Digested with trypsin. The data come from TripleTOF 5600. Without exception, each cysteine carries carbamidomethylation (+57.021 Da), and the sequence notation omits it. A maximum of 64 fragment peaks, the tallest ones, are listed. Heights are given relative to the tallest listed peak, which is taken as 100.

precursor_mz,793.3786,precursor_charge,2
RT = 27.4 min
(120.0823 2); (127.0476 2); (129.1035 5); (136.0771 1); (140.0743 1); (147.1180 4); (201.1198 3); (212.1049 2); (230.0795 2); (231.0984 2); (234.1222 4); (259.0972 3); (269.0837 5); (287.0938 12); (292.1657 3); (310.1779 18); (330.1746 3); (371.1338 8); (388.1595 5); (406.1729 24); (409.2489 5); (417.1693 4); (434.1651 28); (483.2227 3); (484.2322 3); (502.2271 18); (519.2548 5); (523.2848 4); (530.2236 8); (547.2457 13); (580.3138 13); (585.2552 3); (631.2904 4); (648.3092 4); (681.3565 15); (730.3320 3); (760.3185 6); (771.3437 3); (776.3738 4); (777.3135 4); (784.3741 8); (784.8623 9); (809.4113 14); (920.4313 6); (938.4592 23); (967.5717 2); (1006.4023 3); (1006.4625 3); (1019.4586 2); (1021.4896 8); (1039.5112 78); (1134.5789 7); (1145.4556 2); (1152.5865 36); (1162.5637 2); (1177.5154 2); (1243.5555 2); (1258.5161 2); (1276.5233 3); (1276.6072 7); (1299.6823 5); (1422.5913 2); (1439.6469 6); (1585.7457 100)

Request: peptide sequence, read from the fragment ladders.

A neutral mass of 1584.743 Da follows from the precursor at m/z 793.3786 with charge 2+.

y series, reading in from the C-terminus, initial value water plus a proton (19.018):
y2 310.1779: +291.1601 = possibly K + Y
y3 409.2489: +99.0710 = V
y4 523.2848: +114.0359 = N
y5 580.3138: +57.0290 = G
y6 681.3565: +101.0427 = T
y7 809.4113: +128.0548 = Q
y8 938.4592: +129.0479 = E
y9 1039.5112: +101.0520 = T
y10 1152.5865: +113.0753 = L/I
Between the last y ion and the whole peptide (MH+): 433.16 = a gap that this step does not resolve

b series read N-terminus first; origin at a proton (1.007):
b? 287.0938: +286.0865 = a gap that this step does not resolve
b? 434.1651: +147.0713 = F
b? 547.2457: +113.0806 = L/I
b? 648.3092: +101.0635 = T
b? 1006.4625: +358.1533 = a gap that this step does not resolve
b? 1177.5154: +171.0529 = possibly G + N
b? 1439.6469: +262.1315 = possibly V + Y
Last b ion to whole peptide (MH+, less water): 128.09 = K

From b 1439.6469, y 310.1779 and the neutral mass: 163.07 = Y

Putting the steps together: [gap 286.0865]FLTEQTGNVYK. This is not a full sequence. L stands for leucine or isoleucine, which have the same mass.

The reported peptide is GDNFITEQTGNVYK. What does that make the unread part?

286.0865 = GDN (calculated 286.091)
Calculated mass 1584.742 Da; observed 1584.743 Da.

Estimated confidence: firm, 99%
Peak labels:
120.0823	Imm-F
129.1035	y1-18
136.0771	Imm-Y
230.0795	DN internal
231.0984	TE internal
269.0837	b3-18
287.0938	b3
292.1657	y2-18
310.1779	y2
406.1729	a4
409.2489	y3
434.1651	b4
519.2548	a5
523.2848	y4
530.2236	b5-17
547.2457	b5
580.3138	y5
648.3092	b6
681.3565	y6
760.3185	b7-17
784.3741	precursor-18^2+
784.8623	precursor-17^2+
809.4113	y7
920.4313	y8-18
938.4592	y8
1006.4625	b9
1021.4896	y9-18
1039.5112	y9
1134.5789	y10-18
1152.5865	y10
1177.5154	b11
1299.6823	y11
1422.5913	b13-17
1439.6469	b13
1585.7457	precursor